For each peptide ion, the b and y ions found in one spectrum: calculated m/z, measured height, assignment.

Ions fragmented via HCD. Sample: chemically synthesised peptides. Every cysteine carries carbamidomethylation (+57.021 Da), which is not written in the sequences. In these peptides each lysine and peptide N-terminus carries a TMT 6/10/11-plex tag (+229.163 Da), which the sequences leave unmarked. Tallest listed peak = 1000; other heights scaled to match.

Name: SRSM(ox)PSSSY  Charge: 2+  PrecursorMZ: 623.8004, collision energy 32
182.081:667 <y1>
269.113:852 <y2>
317.202:49 <b1>
354.189:519 <b4++>
356.145:161 <y3>
402.715:62 <b5++>
446.231:420 <b6++>
473.303:185 <b2>
489.747:543 <b7++>
533.263:1000 <b8++>
540.230:839 <y5>
560.335:173 <b3>
687.265:86 <y6>
707.371:432 <b4>
891.456:161 <b6>
978.488:161 <b7>
1065.520:74 <b8>

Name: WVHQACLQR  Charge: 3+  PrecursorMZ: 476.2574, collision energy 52
175.119:328 <y1>
303.178:86 <y2>
326.692:34 <b3++>
390.721:17 <b4++>
416.250:1000 <b1>
515.318:328 <b2>
576.292:34 <y4>
647.329:52 <y5>
652.377:52 <b3>

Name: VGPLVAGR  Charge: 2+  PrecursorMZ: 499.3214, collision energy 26
175.119:620 <y1>
232.140:60 <y2>
303.178:50 <y3>
329.239:580 <b1>
386.260:210 <b2>
596.397:260 <b4>
612.383:190 <y6>
669.404:1000 <y7>
695.465:620 <b5>
766.502:340 <b6>
823.524:580 <b7>

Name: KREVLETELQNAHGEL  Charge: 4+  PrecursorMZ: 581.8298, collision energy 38
132.102:110 <y1>
248.515:20 <b2+++>
291.529:30 <b3+++>
294.218:50 <b1++>
324.552:40 <b4+++>
362.246:50 <b5+++>
372.268:20 <b2++>
405.260:300 <b6+++>
436.790:60 <b3++>
438.943:200 <b7+++>
455.225:230 <y4>
481.957:470 <b8+++>
486.324:60 <b4++>
519.652:150 <b9+++>
526.262:60 <y5>
542.866:90 <b5++>
562.338:160 <b10+++>
587.428:20 <b1>
600.352:70 <b11+++>
607.387:450 <b6++>
624.031:30 <b12+++>
640.305:110 <y6>
657.911:250 <b7++>
722.432:1000 <b8++>
768.363:70 <y7>
778.974:200 <b9++>
843.004:120 <b10++>
881.448:40 <y8>
900.025:70 <b11++>

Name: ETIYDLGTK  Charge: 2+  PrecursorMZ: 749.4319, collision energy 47
359.213:1000 <b1>
376.276:420 <y1>
460.260:990 <b2>
477.323:160 <y2>
534.345:320 <y3>
573.345:310 <b3>
647.429:280 <y4>
736.408:110 <b4>
762.456:60 <y5>
851.435:540 <b5>
925.519:50 <y6>
964.519:20 <b6>
1021.540:20 <b7>
1038.603:20 <y7>

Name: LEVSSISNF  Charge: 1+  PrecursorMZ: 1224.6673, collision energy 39
343.254:310 <b1>
472.297:1000 <b2>
571.365:630 <b3>
658.397:590 <b4>
745.429:900 <b5>
858.513:460 <b6>
945.545:290 <b7>
1059.588:190 <b8>